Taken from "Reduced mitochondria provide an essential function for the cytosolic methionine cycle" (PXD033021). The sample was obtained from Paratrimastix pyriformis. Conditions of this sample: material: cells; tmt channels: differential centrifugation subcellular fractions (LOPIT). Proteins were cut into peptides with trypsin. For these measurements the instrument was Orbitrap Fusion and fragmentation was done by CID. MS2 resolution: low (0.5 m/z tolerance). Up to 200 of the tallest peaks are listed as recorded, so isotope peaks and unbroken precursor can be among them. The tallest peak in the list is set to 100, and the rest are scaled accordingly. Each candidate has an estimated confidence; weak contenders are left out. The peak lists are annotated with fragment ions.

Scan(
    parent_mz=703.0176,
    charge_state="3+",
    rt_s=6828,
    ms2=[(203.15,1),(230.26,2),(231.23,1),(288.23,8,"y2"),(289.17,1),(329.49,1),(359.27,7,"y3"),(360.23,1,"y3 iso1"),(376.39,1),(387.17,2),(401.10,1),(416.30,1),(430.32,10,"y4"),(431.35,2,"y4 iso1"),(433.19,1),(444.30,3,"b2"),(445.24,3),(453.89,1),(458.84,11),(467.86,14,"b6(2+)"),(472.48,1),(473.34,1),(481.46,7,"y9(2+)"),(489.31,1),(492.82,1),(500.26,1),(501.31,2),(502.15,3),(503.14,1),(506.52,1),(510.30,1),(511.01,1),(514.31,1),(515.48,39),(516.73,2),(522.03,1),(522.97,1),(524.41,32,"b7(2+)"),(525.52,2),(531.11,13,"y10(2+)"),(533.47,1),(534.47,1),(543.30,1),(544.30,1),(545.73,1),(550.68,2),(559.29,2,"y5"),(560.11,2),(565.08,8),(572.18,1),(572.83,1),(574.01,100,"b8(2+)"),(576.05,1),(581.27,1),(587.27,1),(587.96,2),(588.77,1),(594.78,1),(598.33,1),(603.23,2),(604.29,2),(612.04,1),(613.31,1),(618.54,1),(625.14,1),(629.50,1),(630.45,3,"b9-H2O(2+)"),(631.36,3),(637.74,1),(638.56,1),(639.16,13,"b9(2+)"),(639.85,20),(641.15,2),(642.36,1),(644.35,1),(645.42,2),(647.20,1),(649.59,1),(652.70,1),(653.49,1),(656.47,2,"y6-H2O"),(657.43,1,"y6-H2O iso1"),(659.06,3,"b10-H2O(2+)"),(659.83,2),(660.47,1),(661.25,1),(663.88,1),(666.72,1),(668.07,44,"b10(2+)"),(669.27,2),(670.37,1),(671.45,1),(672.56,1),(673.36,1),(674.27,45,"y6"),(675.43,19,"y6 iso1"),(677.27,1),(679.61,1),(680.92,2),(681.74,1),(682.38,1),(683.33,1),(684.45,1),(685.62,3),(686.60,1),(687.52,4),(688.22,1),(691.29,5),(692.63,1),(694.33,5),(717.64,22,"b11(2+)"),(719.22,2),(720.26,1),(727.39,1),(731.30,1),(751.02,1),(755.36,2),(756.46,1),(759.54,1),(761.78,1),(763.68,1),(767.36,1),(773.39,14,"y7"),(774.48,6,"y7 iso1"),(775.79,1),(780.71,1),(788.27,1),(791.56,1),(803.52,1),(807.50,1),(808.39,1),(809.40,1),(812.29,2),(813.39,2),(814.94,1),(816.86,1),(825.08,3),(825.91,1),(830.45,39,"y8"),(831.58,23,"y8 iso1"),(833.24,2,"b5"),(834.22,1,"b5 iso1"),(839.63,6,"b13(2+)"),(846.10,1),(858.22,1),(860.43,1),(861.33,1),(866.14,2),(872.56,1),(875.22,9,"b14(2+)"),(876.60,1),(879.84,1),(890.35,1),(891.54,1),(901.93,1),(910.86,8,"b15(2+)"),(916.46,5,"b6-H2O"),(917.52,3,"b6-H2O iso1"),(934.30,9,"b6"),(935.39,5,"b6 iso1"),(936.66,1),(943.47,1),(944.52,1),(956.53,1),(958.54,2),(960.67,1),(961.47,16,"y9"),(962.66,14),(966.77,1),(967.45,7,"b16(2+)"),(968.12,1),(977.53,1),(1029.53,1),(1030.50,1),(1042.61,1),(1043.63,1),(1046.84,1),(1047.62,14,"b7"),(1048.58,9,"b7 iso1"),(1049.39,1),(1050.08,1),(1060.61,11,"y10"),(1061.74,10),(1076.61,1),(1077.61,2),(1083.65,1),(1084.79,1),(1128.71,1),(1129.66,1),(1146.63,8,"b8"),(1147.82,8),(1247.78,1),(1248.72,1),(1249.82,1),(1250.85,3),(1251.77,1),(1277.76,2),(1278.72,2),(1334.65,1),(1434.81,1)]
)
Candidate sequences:
1. (+229.16)-DVC(+57.02)DNTIVMGVN(+0.98)EAALR [0.95]
Modified residues: a TMT 6/10/11-plex tag on the N-terminus, carbamidomethylation on C3 and deamidation on N12
Formula: C84[13C]4H148N23[15N]O31S2
Monoisotopic mass: 2106.0288 Da
Error: +1.0 ppm
Backbone bonds with an ion: 13 of 16
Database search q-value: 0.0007
From protein: Glyceraldehyde-3-phosphate dehydrogenase (GAPDH3, A0SNX1)
Position in protein: 140-156